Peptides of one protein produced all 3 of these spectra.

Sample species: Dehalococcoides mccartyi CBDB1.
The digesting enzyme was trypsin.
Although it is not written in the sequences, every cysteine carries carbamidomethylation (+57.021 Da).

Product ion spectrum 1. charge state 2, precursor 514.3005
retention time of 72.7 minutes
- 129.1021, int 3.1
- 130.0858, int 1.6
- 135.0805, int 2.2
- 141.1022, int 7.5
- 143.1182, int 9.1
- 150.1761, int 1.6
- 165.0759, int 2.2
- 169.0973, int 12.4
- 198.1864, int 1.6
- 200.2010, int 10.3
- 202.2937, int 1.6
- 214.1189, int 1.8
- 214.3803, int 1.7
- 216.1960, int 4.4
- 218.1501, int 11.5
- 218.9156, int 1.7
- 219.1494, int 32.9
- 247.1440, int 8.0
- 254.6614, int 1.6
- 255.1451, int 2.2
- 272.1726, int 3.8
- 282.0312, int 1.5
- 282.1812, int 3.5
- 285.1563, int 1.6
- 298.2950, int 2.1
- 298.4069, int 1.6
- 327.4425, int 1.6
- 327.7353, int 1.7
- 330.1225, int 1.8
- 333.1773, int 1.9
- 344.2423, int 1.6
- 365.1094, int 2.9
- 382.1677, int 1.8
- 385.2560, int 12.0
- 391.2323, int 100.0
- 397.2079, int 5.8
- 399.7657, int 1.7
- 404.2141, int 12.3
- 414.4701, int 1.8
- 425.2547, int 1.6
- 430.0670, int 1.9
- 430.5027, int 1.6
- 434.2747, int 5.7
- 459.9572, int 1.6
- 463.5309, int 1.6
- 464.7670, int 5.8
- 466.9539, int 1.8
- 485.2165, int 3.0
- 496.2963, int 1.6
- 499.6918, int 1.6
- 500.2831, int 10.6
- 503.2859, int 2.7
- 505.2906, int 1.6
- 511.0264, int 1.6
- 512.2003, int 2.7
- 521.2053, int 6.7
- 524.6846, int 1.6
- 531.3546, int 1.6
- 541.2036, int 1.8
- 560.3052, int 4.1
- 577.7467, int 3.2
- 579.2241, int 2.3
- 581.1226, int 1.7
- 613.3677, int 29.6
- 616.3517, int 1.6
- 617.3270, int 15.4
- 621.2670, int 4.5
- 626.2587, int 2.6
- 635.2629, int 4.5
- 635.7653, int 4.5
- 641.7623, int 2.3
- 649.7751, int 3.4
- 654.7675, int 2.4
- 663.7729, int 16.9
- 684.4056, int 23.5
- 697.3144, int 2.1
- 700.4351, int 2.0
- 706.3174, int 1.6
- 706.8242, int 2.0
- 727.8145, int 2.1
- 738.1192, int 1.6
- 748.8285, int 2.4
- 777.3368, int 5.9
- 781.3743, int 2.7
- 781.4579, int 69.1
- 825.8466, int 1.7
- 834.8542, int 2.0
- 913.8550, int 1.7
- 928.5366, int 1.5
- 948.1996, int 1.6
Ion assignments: 141.1022 = PA-CO internal, 169.0973 = PA internal, 219.1494 = a2, 247.1440 = b2, 255.1451 = y2-NH3, 272.1726 = y2, 282.1812 = PAL internal, 385.2560 = y3, 391.2323 = y7^2, 397.2079 = PALD internal, 464.7670 = y8^2, 500.2831 = y4, 505.2906 = parent-H2O^2, 613.3677 = y5, 684.4056 = y6, 781.4579 = y7
Candidate peptides: {"VFPALDIPR": 0.99}

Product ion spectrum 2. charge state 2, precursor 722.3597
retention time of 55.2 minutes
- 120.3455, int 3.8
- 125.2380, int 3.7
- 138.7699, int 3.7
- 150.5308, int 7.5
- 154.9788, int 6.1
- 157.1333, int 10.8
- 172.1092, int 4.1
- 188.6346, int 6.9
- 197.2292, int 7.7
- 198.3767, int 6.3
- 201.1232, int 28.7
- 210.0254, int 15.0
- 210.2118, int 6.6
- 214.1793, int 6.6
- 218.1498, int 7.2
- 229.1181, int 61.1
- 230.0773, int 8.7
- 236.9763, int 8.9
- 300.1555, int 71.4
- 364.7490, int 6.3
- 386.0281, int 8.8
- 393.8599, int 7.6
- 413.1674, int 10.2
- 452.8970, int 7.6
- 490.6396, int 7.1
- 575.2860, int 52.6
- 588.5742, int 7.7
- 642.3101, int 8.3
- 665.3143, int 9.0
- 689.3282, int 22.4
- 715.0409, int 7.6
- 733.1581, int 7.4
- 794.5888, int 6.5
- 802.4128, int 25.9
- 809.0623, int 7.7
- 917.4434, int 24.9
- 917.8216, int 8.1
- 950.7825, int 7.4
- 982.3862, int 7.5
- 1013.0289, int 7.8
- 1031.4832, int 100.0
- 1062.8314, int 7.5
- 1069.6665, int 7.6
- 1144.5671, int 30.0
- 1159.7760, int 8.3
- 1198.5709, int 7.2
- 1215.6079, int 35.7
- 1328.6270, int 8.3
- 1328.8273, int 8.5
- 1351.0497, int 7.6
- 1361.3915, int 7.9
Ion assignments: 201.1232 = a2, 218.1498 = y2, 229.1181 = b2, 230.0773 = ND internal, 300.1555 = b3, 575.2860 = y5, 642.3101 = b6, 689.3282 = y6, 802.4128 = y7, 917.4434 = y8, 1031.4832 = y9, 1144.5671 = y10, 1198.5709 = y11-NH3, 1215.6079 = y11
Candidate peptides: {"VEAINDLNPEMAK": 0.99}

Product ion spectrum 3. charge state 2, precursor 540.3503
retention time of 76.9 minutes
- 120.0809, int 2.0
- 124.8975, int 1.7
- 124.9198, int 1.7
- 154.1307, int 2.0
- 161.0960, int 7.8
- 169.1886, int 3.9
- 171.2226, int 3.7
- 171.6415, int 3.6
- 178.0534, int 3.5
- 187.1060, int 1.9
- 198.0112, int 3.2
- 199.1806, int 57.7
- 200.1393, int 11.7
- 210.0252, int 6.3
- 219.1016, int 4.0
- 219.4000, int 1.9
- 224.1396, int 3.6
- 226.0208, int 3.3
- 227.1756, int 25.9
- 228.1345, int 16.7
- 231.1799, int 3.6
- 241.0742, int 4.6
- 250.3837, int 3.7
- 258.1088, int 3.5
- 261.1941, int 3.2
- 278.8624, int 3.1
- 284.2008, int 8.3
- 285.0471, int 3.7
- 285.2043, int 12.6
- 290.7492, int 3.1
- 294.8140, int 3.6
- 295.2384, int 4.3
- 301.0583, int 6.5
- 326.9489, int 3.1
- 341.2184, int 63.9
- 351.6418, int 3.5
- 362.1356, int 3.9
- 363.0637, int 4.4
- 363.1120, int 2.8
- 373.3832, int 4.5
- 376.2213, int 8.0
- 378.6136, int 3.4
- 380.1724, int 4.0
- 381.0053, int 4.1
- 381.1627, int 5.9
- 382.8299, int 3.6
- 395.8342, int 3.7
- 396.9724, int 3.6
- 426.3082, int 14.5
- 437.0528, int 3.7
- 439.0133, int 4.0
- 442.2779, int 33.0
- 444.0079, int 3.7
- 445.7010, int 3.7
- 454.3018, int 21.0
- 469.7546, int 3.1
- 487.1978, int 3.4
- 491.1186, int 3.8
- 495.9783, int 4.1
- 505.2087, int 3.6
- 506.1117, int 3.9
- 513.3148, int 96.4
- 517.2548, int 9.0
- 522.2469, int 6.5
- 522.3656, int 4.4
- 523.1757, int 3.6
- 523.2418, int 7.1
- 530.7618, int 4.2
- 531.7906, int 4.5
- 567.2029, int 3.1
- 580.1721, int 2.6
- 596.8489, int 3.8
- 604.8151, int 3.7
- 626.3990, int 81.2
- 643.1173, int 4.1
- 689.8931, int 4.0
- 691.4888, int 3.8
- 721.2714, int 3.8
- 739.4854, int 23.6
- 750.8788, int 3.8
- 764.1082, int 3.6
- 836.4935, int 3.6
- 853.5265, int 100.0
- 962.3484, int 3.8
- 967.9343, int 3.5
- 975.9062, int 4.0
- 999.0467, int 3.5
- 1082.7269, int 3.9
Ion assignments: 199.1806 = a2, 200.1393 = IN-CO internal, 227.1756 = b2, 228.1345 = IN internal, 341.2184 = b3, 426.3082 = a4, 442.2779 = y4, 454.3018 = b4, 513.3148 = y5, 626.3990 = y6, 739.4854 = y7, 836.4935 = y8-NH3, 853.5265 = y8
Candidate peptides: {"LINLIAPIGR": 0.99}

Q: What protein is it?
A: Transcription termination factor Rho (rho, A0A916P5H5).

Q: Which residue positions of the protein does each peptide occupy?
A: VEAINDLNPEMAK (119-131), LINLIAPIGR (161-170), VFPALDIPR (354-362).

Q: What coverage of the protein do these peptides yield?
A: 8% coverage, from 32 of 424 residues.